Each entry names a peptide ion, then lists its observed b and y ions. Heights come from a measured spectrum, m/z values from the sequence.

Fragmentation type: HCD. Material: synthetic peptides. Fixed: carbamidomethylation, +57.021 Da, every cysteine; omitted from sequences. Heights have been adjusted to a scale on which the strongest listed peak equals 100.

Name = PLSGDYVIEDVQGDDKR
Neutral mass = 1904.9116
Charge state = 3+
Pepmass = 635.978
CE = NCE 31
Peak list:
Ion at 175.119, int. 26 y1
Ion at 209.624, int. 3 y3^2+
Ion at 211.144, int. 69 b2
Ion at 295.648, int. 9 y5^2+
Ion at 298.176, int. 17 b3
Ion at 303.214, int. 98 y2
Ion at 355.198, int. 6 b4
Ion at 359.678, int. 12 y6^2+
Ion at 409.212, int. 21 y7^2+
Ion at 418.241, int. 18 y3
Ion at 466.725, int. 13 y8^2+
Ion at 470.225, int. 28 b5
Ion at 531.247, int. 17 y9^2+
Ion at 533.268, int. 7 y4
Ion at 587.789, int. 21 y10^2+
Ion at 590.289, int. 100 y5
Ion at 633.288, int. 50 b6
Ion at 637.323, int. 20 y11^2+
Ion at 718.348, int. 81 y6
Ion at 718.854, int. 14 y12^2+
Ion at 732.356, int. 84 b7
Ion at 776.368, int. 10 y13^2+
Ion at 804.879, int. 14 y14^2+
Ion at 817.416, int. 31 y7
Ion at 845.440, int. 26 b8
Ion at 848.395, int. 98 y15^2+
Ion at 904.937, int. 33 y16^2+
Ion at 932.443, int. 45 y8
Ion at 974.483, int. 6 b9
Ion at 1061.486, int. 59 y9
Ion at 1089.510, int. 31 b10
Ion at 1174.570, int. 48 y10
Ion at 1188.578, int. 3 b11
Ion at 1273.638, int. 9 y11

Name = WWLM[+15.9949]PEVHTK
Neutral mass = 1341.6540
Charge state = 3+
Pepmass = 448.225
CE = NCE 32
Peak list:
Ion at 147.113, int. 12 y1
Ion at 193.113, int. 2 y3^2+
Ion at 242.648, int. 2 y4^2+
Ion at 248.160, int. 24 y2
Ion at 355.695, int. 21 y6^2+
Ion at 373.166, int. 27 b2
Ion at 385.219, int. 35 y3
Ion at 429.213, int. 10 y7^2+
Ion at 484.288, int. 31 y4
Ion at 485.755, int. 1 y8^2+
Ion at 486.250, int. 16 b3
Ion at 613.330, int. 12 y5
Ion at 633.285, int. 7 b4
Ion at 710.383, int. 100 y6
Ion at 730.338, int. 1 b5
Ion at 857.419, int. 13 y7
Ion at 970.503, int. 3 y8

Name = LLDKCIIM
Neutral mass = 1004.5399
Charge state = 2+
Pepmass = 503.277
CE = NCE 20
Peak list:
Ion at 150.058, int. 80 y1
Ion at 227.175, int. 29 b2
Ion at 263.142, int. 27 y2
Ion at 315.668, int. 1 b5^2+
Ion at 342.202, int. 4 b3
Ion at 372.210, int. 23 b6^2+
Ion at 376.226, int. 1 y3
Ion at 428.752, int. 33 b7^2+
Ion at 446.735, int. 2 y7^2+
Ion at 470.297, int. 2 b4
Ion at 536.257, int. 1 y4
Ion at 630.328, int. 13 b5
Ion at 664.352, int. 4 y5
Ion at 743.412, int. 100 b6
Ion at 779.379, int. 52 y6
Ion at 856.496, int. 82 b7
Ion at 892.463, int. 8 y7

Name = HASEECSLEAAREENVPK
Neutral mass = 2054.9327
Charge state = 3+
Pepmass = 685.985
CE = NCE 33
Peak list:
Ion at 147.113, int. 12 y1
Ion at 209.103, int. 61 b2
Ion at 244.166, int. 100 y2
Ion at 296.135, int. 4 b3
Ion at 343.234, int. 3 y3
Ion at 425.178, int. 4 b4
Ion at 457.277, int. 3 y4
Ion at 507.272, int. 4 y9^2+
Ion at 554.221, int. 5 b5
Ion at 571.794, int. 1 y10^2+
Ion at 586.320, int. 1 y5
Ion at 671.296, int. 7 b12^2+
Ion at 714.251, int. 3 b6
Ion at 735.818, int. 3 b13^2+
Ion at 751.867, int. 4 y13^2+
Ion at 800.339, int. 15 b14^2+
Ion at 801.283, int. 6 b7
Ion at 816.388, int. 4 y14^2+
Ion at 857.360, int. 73 b15^2+
Ion at 880.910, int. 4 y15^2+
Ion at 906.894, int. 34 b16^2+
Ion at 914.367, int. 1 b8
Ion at 924.426, int. 30 y16^2+
Ion at 942.500, int. 2 y8
Ion at 959.944, int. 20 y17^2+
Ion at 1013.537, int. 5 y9
Ion at 1043.410, int. 4 b9
Ion at 1114.447, int. 1 b10
Ion at 1142.580, int. 3 y10
Ion at 1185.484, int. 1 b11
Ion at 1255.664, int. 1 y11
Ion at 1342.696, int. 2 y12

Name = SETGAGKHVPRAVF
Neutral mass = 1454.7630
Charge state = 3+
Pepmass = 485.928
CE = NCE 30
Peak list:
Ion at 166.086, int. 7 y1
Ion at 217.082, int. 34 b2
Ion at 318.130, int. 2 b3
Ion at 384.685, int. 2 b8^2+
Ion at 413.240, int. 5 y7^2+
Ion at 505.798, int. 6 y9^2+
Ion at 541.317, int. 5 y10^2+
Ion at 569.828, int. 31 y11^2+
Ion at 589.346, int. 52 y5
Ion at 620.352, int. 100 y12^2+
Ion at 684.873, int. 5 y13^2+
Ion at 688.414, int. 10 y6
Ion at 825.473, int. 17 y7

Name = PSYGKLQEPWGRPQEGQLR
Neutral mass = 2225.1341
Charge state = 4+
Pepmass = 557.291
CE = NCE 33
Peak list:
Ion at 175.119, int. 10 y1
Ion at 185.092, int. 12 b2
Ion at 288.203, int. 4 y2
Ion at 405.177, int. 2 b4
Ion at 414.222, int. 4 y7^2+
Ion at 441.902, int. 16 y11^3+
Ion at 452.232, int. 3 b8^2+
Ion at 473.283, int. 4 y4
Ion at 520.783, int. 9 y9^2+
Ion at 533.272, int. 6 b5
Ion at 542.279, int. 3 b14^3+
Ion at 602.326, int. 5 y5
Ion at 607.995, int. 4 y15^3+
Ion at 613.823, int. 18 y10^2+
Ion at 627.003, int. 14 y16^3+
Ion at 662.349, int. 100 y11^2+
Ion at 681.357, int. 13 y17^3+
Ion at 700.359, int. 6 b12^2+
Ion at 710.368, int. 42 y18^3+
Ion at 726.871, int. 23 y12^2+
Ion at 730.384, int. 6 y6
Ion at 790.900, int. 22 y13^2+
Ion at 827.437, int. 7 y7
Ion at 847.442, int. 29 y14^2+
Ion at 903.457, int. 4 b8
Ion at 940.000, int. 11 y16^2+

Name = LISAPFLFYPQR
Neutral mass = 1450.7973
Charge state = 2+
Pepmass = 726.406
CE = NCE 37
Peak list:
Ion at 175.119, int. 16 y1
Ion at 227.175, int. 35 b2
Ion at 303.178, int. 3 y2
Ion at 314.207, int. 16 b3
Ion at 385.245, int. 2 b4
Ion at 400.230, int. 34 y3
Ion at 534.287, int. 2 y8^2+
Ion at 563.294, int. 28 y4
Ion at 569.806, int. 1 y9^2+
Ion at 710.362, int. 41 y5
Ion at 823.446, int. 36 y6
Ion at 970.515, int. 22 y7
Ion at 1067.567, int. 100 y8
Ion at 1138.604, int. 9 y9
Ion at 1225.636, int. 63 y10
Ion at 1338.720, int. 2 y11

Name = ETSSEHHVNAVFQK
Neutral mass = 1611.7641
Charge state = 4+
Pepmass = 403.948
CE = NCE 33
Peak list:
Ion at 147.113, int. 52 y1
Ion at 211.624, int. 8 y3^2+
Ion at 275.171, int. 23 y2
Ion at 341.149, int. 2 b9^3+
Ion at 422.240, int. 100 y3
Ion at 432.555, int. 3 y11^3+
Ion at 446.874, int. 2 b12^3+
Ion at 461.565, int. 5 y12^3+
Ion at 471.761, int. 3 y8^2+
Ion at 511.220, int. 12 b9^2+
Ion at 521.308, int. 15 y4
Ion at 540.291, int. 6 y9^2+
Ion at 546.739, int. 5 b10^2+
Ion at 592.345, int. 7 y5
Ion at 648.328, int. 6 y11^2+
Ion at 671.263, int. 2 b6
Ion at 691.844, int. 2 y12^2+
Ion at 706.388, int. 7 y6
Ion at 805.457, int. 4 y7
Ion at 808.322, int. 3 b7
Ion at 942.516, int. 2 y8

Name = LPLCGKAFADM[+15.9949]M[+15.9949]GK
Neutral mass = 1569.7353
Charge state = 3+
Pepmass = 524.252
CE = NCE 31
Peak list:
Ion at 147.113, int. 10 y1
Ion at 204.134, int. 7 y2
Ion at 211.144, int. 51 b2
Ion at 324.228, int. 4 b3
Ion at 342.638, int. 3 y6^2+
Ion at 351.170, int. 5 y3
Ion at 416.172, int. 6 y7^2+
Ion at 498.205, int. 15 y4
Ion at 544.249, int. 19 y10^2+
Ion at 613.232, int. 20 y5
Ion at 624.265, int. 100 y11^2+
Ion at 669.375, int. 5 b6
Ion at 680.807, int. 85 y12^2+
Ion at 684.269, int. 30 y6
Ion at 729.333, int. 90 y13^2+
Ion at 740.412, int. 4 b7
Ion at 831.338, int. 17 y7
Ion at 902.375, int. 20 y8
Ion at 1087.491, int. 10 y10
Ion at 1247.522, int. 4 y11

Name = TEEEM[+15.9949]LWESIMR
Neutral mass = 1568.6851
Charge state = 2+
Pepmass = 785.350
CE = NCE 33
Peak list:
Ion at 175.119, int. 37 y1
Ion at 231.098, int. 70 b2
Ion at 306.159, int. 27 y2
Ion at 360.140, int. 17 b3
Ion at 489.183, int. 8 b4
Ion at 506.276, int. 55 y4
Ion at 635.318, int. 63 y5
Ion at 821.397, int. 100 y6
Ion at 934.482, int. 47 y7
Ion at 1081.517, int. 17 y8
Ion at 1210.559, int. 17 y9
Ion at 1339.602, int. 17 y10

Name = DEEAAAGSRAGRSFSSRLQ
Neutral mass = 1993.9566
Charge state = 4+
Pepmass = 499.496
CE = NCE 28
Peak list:
Ion at 147.076, int. 10 y1
Ion at 245.077, int. 15 b2
Ion at 260.160, int. 2 y2
Ion at 374.119, int. 3 b3
Ion at 445.157, int. 1 b4
Ion at 451.244, int. 1 y12^3+
Ion at 470.252, int. 7 y13^3+
Ion at 493.931, int. 16 y14^3+
Ion at 517.610, int. 24 y15^3+
Ion at 541.289, int. 91 y16^3+
Ion at 554.797, int. 1 y10^2+
Ion at 584.303, int. 100 y17^3+
Ion at 627.317, int. 4 y18^3+
Ion at 676.363, int. 1 y12^2+
Ion at 811.430, int. 17 y16^2+